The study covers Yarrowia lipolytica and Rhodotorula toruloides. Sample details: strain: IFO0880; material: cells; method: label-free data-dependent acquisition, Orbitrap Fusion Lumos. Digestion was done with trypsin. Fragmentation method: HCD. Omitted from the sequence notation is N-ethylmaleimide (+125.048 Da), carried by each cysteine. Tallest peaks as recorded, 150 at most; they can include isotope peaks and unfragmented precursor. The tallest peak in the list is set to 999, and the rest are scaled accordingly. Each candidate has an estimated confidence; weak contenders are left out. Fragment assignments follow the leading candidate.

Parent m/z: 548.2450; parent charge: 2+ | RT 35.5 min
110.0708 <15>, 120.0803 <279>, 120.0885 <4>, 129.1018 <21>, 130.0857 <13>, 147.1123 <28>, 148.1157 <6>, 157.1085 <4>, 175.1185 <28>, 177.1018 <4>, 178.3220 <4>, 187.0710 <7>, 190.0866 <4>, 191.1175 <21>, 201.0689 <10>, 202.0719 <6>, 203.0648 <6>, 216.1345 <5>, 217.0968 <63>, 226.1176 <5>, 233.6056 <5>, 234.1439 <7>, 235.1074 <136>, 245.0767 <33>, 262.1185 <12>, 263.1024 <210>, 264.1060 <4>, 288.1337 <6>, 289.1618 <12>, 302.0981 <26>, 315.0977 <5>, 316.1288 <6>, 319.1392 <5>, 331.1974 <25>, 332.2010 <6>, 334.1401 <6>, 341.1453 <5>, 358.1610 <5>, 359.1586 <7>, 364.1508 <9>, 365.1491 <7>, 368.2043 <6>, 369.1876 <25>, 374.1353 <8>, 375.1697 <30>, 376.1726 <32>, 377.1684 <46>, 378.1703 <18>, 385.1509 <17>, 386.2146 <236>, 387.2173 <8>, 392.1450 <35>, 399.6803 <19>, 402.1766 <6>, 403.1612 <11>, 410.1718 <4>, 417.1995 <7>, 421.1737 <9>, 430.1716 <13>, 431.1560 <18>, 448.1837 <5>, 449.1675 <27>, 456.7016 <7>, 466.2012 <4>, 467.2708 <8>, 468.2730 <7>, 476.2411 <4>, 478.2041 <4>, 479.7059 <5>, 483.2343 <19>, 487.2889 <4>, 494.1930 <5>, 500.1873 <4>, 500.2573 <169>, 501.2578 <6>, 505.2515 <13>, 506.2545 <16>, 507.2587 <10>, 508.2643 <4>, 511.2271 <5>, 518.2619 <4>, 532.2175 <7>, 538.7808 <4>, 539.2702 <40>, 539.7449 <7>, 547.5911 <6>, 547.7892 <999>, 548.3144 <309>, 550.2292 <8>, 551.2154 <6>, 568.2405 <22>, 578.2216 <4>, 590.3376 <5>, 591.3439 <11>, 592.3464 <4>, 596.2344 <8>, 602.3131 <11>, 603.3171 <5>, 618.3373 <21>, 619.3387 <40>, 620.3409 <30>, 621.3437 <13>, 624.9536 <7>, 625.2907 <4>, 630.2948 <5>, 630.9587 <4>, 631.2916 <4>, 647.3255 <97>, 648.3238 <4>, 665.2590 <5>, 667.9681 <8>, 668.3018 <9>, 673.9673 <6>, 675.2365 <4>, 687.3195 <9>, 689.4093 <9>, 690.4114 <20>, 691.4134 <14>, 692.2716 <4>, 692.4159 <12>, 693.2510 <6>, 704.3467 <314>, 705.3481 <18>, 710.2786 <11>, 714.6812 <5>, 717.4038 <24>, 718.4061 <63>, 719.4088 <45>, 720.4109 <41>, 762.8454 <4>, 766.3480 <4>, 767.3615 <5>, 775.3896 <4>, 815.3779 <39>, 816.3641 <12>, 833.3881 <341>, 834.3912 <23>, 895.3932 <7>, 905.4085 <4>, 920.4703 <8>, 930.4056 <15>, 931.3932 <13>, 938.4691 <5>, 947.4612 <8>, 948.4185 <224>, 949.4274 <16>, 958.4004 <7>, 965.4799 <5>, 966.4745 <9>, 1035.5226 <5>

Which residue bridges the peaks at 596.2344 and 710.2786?
They sit 114.0442 apart, and that matches asparagine (N) (residue mass 114.0429).

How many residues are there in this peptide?
It contains 9 residues.

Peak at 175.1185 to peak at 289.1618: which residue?
The interval measures 114.0433 and matches asparagine (N), residue mass 114.0429.

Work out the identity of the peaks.
y1 = 175.1185 | y2 = 289.1618 | y3 = 386.2146 | y4 = 500.2573 | y5 = 647.3255 | y6 = 704.3467 | y7 = 833.3881 | y7^2+ = 417.1995 | y8 = 948.4185 | b2 = 263.1024 | b3 = 392.1450 | b4 = 449.1675 | b5 = 596.2344 | b6 = 710.2786 | y1-18 = 157.1085 | y3-18 = 368.2043 | y3-17 = 369.1876 | y4-17 = 483.2343 | y5-17 = 630.2948 | y6-17 = 687.3195 | y7-18 = 815.3779 | y7-17 = 816.3641 | y8-18 = 930.4056 | y8-17 = 931.3932 | y8-17^2+ = 466.2012 | b3-18 = 374.1353 | b4-18 = 431.1560 | b5-18 = 578.2216 | b6-18 = 692.2716 | b6-17 = 693.2510 | a2 = 235.1074 | a3 = 364.1508 | a4 = 421.1737 | a5 = 568.2405 | internal EG = 187.0710 | internal DE = 245.0767 | internal FN = 262.1185 | internal DEG = 302.0981 | internal EGF-18 = 316.1288 | internal GFN = 319.1392 | internal EGF = 334.1401 | internal EGFN = 448.1837 | Imm-F = 120.0803 | b2 M+1 = 264.1060 | y3 M+1 = 387.2173 | y4 M+1 = 501.2578 | y5 M+1 = 648.3238 | y6 M+1 = 705.3481 | y7 M+1 = 834.3912 | y8 M+1 = 949.4274

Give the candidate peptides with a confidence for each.
FDEGFNPNR (confidence 0.99)